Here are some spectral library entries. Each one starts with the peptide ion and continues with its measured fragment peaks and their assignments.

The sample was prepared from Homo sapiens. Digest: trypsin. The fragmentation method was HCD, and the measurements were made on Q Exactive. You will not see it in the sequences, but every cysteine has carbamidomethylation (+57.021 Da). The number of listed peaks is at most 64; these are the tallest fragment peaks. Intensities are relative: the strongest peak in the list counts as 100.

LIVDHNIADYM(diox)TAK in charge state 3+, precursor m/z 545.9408
120.0810	16	?
129.1026	23	y1-H2O
130.0864	27	y1-NH3
136.0759	23	Imm-Y
147.1131	21	y1
156.0773	3	?
157.1341	4	?
173.0922	4	internal TA
175.1198	13	?
183.1137	4	?
185.0931	11	?
199.1808	100	a2
199.1989	4	?
200.1402	5	y2-H2O
201.1235	3	y2-NH3
211.1081	3	?
218.1500	16	y2
227.1753	17	b2
228.1350	4	internal NI
235.0833	5	?
245.1289	3	?
247.0759	4	?
251.1035	5	?
252.1095	22	internal HN
253.0929	22	internal DH
256.1292	4	?
281.0884	5	?
294.1833	4	?
319.1992	14	y3
327.1017	9	internal YM(diox)
334.1517	10	?
347.1826	5	?
352.1617	24	internal VDH
367.1380	17	internal DHN
428.1505	4	internal YM(diox)T
438.2121	4	?
442.1295	5	internal DYM(diox)
448.1933	4	?
466.2056	23	internal VDHN
482.2306	12	y4
503.2753	4	?
525.1640	3	?
551.2939	3	?
579.2870	16	?
589.7654	3	y10-NH3²⁺
598.2781	19	y10²⁺
598.7711	5	?
632.3177	10	?
645.2886	27	y5
674.3524	13	b6-H2O
692.3718	13	b6
696.3143	9	y12-H2O²⁺
696.8063	4	y12-NH3²⁺
703.3477	19	?
705.3318	9	y12²⁺
745.3890	9	?
760.3182	19	y6
765.3449	4	?
831.3531	40	y7
908.8505	4	?
944.4484	17	y8
945.4329	4	?
1041.4725	4	y9-NH3
1058.4828	23	y9
Probability correct: 0.90